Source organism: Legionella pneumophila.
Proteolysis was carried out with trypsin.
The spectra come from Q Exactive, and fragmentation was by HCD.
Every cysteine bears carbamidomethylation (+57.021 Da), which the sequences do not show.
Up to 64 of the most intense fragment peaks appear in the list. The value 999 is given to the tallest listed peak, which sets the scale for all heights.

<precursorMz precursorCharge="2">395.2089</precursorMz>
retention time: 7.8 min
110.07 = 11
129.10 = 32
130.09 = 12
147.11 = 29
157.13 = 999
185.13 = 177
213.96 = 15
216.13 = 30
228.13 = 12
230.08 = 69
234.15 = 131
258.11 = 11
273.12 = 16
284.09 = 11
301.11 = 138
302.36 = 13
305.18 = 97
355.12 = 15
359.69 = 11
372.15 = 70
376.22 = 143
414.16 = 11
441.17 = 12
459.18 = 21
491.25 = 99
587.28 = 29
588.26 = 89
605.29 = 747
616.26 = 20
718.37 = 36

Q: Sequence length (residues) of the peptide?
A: 8 residues.

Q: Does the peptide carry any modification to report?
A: No, there is none to report.

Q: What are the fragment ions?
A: 157.13: a2, 605.29: y6, 185.13: b2, 376.22: y4, 301.11: internal-NDA, 234.15: y2, 491.25: y5, 305.18: y3, 588.26: y6-NH3, 372.15: internal-NDAA, 230.08: internal-ND, 718.37: y7, 129.10: y1-H2O, 216.13: y2-H2O, 587.28: y6-H2O, 147.11: y1, 228.13: internal-IN, 130.09: y1-NH3, 258.11: internal-DAA, 359.69: y7++

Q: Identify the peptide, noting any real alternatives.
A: AINDAASK
Confidence: 99%